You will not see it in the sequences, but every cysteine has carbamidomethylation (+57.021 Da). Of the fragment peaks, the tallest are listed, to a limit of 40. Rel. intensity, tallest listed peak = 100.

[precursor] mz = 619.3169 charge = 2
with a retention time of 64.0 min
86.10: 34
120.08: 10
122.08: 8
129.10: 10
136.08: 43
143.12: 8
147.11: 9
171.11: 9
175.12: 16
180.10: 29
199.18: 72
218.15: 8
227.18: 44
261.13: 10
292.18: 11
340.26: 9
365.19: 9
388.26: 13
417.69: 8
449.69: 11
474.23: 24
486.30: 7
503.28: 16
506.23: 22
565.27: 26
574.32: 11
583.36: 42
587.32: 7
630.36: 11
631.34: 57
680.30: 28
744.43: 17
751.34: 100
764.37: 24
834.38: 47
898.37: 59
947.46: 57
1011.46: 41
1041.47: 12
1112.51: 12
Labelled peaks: 751.34 = y_6, 199.18 = a_2, 898.37 = y_7, 947.46 = y_8-64, 834.38 = y_7-64, 227.18 = b_2, 1011.46 = y_8, 86.10 = immonium L/I, 680.30 = y_5, 565.27 = y_4, 474.23 = y_8-64^2, 506.23 = y_8^2, 175.12 = y_1, 449.69 = y_7^2, 120.08 = immonium F, 261.13 = internal-LM[Oxidation], 340.26 = b_3, 417.69 = y_7-64^2, 587.32 = prec-64^2
Top hit: LLLM[Oxidation]ADNFER
Match probability: 99%
Formula: C54H88N14O17S
Calculated mass: 1236.6173 Da
Mass error: +1.6 ppm
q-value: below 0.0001
From protein: GrpE protein homolog (KIW84_053944, A0A9D4WU13)
Position in protein: 168-177
Organism: Pisum sativum
Precursor neutral mass: 1236.619 Da
Stretches of unproven order: N7-E9

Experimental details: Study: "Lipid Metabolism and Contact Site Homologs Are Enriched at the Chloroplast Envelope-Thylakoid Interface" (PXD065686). The sample analysed here came from Lathyrus oleraceus. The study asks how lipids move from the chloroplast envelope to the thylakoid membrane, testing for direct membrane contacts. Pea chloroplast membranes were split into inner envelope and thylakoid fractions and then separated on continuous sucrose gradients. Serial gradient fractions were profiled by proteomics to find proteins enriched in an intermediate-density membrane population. Recorded for this sample: material: chloroplast membrane fraction; extract: sucrose gradient membrane fraction, in-gel tryptic digest. Proteins were subjected to digestion with trypsin. Spectrometer: Orbitrap Eclipse.